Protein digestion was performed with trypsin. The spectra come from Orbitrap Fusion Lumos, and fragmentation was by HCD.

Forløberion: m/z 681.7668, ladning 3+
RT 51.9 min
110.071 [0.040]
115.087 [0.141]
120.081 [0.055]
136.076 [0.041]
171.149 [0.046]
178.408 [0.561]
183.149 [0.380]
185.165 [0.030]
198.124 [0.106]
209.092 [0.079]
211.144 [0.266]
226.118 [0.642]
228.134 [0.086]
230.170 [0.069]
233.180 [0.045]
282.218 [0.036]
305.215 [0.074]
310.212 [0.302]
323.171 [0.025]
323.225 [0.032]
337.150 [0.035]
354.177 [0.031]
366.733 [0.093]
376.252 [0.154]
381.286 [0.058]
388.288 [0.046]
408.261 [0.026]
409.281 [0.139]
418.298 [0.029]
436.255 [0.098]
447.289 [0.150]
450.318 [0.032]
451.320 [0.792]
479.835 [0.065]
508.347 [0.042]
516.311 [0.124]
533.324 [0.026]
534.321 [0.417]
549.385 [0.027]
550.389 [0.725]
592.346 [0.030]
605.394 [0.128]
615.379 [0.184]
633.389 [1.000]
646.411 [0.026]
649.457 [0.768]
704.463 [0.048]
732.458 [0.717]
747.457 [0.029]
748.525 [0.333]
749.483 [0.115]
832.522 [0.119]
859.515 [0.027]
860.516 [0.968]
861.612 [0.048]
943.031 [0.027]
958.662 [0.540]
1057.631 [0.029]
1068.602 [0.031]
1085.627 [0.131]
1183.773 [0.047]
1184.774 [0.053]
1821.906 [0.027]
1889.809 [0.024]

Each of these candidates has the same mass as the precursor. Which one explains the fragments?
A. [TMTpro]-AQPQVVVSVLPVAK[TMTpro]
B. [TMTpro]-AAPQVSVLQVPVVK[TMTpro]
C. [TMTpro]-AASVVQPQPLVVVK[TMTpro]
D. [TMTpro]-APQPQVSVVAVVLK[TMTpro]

[TMTpro]-AASVVQPQPLVVVK[TMTpro], choice C. Count the b and y ions that match: 2 for A, 5 for B, 15 for C and 2 for D.

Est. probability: 0.99
Peaks accounted for: internal PL-CO (183.149); internal QP-CO (198.124); internal PL (211.144); internal QP (226.118); internal VQ (228.134); tag ion (305.215); internal PLV (310.212); internal PQP (323.171); internal QPQ (354.177); b1 (376.252); internal PLVV (409.281); internal PQPL (436.255); b2 (447.289); y1 (451.320); y6^2+ (479.835); internal PLVVV (508.347); b3-H2O (516.311); b3 (534.321); y2 (550.389); a4 (605.394); b4-H2O (615.379); b4 (633.389); y3 (649.457); a5 (704.463); b5 (732.458); y4 (748.525); a6 (832.522); b6 (860.516); y5 (861.612); y6 (958.662); a8 (1057.631); b8-NH3 (1068.602); b8 (1085.627); y8 (1183.773); y8 M+1 (1184.774)